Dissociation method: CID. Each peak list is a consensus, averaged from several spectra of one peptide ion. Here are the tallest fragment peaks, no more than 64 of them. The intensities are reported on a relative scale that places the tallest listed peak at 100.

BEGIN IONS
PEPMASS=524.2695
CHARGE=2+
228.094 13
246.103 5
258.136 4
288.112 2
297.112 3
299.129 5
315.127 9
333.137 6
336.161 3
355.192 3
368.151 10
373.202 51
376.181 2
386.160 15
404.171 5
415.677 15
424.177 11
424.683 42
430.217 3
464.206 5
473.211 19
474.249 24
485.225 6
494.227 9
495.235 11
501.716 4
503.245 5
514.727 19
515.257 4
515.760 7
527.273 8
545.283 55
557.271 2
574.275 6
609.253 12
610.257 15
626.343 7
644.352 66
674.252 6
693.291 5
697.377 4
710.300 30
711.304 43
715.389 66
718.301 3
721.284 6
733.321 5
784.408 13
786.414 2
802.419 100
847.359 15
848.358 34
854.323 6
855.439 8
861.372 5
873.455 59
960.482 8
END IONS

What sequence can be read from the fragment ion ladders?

The 2+ precursor ion, m/z 524.2695, has neutral mass 1046.524 Da.

The y ions, taken from the C-terminus, build up from water plus a proton (19.018):
y? 373.202: +354.184 = a gap that this step does not resolve
y? 474.249: +101.047 = T
y? 545.283: +71.034 = A
y? 644.352: +99.069 = V
y? 715.389: +71.037 = A
y? 802.419: +87.030 = S
y? 873.455: +71.036 = A
y? 960.482: +87.027 = S
The whole peptide (MH+) lies 87.05 above the last y ion, matching S

Reading from the N-terminal end, the b series starts at a proton (1.007):
b? 246.103: +245.096 = possibly M + N (order not shown)
b? 333.137: +87.034 = S
b? 404.171: +71.034 = A
b? 503.245: +99.074 = V
b? 574.275: +71.030 = A

So far the sequence reads SSASAVAT(354.184 Da), with masses in place of the unread parts.

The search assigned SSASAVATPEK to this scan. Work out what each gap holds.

PEK accounts for the 354.184 gap (calc. 354.190).
Peptide mass: 1046.524 Da (calculated).

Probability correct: 99%
Marked peaks:
mz,ion
228.094,b3-18
246.103,b3
315.127,b4-18
333.137,b4
355.192,y3-18
373.202,y3
376.181,a5
386.160,b5-18
404.171,b5
474.249,y4
485.225,b6-18
503.245,b6
515.257,parent-18(2+)
527.273,y5-18
545.283,y5
574.275,b7
626.343,y6-18
644.352,y6
697.377,y7-18
715.389,y7
784.408,y8-18
802.419,y8
855.439,y9-18
873.455,y9
960.482,y10